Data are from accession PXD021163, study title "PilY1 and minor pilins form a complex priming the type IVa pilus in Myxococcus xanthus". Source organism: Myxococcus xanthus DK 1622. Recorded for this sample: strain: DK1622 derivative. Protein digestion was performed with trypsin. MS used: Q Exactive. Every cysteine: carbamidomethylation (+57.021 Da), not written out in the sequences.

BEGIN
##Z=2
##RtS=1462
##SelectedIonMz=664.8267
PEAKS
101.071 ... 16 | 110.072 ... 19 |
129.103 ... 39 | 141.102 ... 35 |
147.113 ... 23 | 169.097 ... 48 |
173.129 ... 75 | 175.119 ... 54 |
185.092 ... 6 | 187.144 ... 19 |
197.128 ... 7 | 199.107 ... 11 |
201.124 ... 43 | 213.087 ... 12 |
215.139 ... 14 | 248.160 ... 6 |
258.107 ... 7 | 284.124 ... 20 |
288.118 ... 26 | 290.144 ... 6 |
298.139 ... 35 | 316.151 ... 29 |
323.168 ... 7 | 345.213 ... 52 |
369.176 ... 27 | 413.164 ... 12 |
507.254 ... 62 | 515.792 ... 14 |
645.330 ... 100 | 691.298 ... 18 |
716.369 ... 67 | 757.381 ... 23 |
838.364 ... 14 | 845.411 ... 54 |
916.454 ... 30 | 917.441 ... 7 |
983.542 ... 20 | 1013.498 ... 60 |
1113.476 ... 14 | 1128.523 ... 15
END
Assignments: y1 +R (175.119), y6 (645.330), y6^2 (323.168), y7 +A (716.369), y8 +E (845.411), y9 +A (916.454), y10 +P (1013.498), y10^2 (507.254), y11 +D (1128.523), b2 +SL (201.124), b3 +D (316.151), b3-H2O (298.139), a2 (173.129), internal PA-CO (141.102), internal PA (169.097), internal DP-CO (185.092), internal DP (213.087), internal DPA (284.124), internal PAEA (369.176), internal DPAE (413.164)
Assignment: SLDPAEAPNATSR (99%)
PTMs: none
Monoisotopic mass: 1327.6368 Da
Intensity explained: 69%
Species: Myxococcus xanthus
Order not fixed by the main ion series: S1-L2, P8-S12